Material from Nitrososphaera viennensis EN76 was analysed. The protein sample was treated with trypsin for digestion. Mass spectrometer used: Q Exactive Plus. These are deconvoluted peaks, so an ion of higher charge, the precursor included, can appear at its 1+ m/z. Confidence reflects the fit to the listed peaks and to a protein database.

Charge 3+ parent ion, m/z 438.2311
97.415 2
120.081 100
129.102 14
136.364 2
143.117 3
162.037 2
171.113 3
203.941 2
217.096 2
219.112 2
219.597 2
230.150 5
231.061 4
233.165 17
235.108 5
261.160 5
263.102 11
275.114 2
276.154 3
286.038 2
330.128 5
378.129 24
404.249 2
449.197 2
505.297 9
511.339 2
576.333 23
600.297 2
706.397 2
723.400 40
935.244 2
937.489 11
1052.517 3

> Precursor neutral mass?
1311.671 Da, calculated as (m/z − 1.00728) × 3.

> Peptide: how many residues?
Residue count: 11.

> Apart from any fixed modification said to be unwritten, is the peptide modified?
Nope.

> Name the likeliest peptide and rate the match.
1. IFDDVFATKEK [very high, 99%]

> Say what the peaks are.
| m/z | ion |
|---|---|
| 276.154 | y2 +EK |
| 404.249 | y3 +K |
| 505.297 | y4 +T |
| 576.333 | y5 +A |
| 723.400 | y6 +F |
| 937.489 | y8 +DV |
| 1052.517 | y9 +D |
| 600.297 | y10²⁺ +F |
| 261.160 | b2 +IF |
| 129.102 | y1-H2O |
| 233.165 | a2 |
| 219.112 | int(FA) |
| 230.150 | int(TK) |
| 231.061 | int(DD) |
| 235.108 | int(FD-CO) |
| 263.102 | int(FD) |
| 330.128 | int(DDV) |
| 378.129 | int(FDD) |
| 120.081 | immonium F |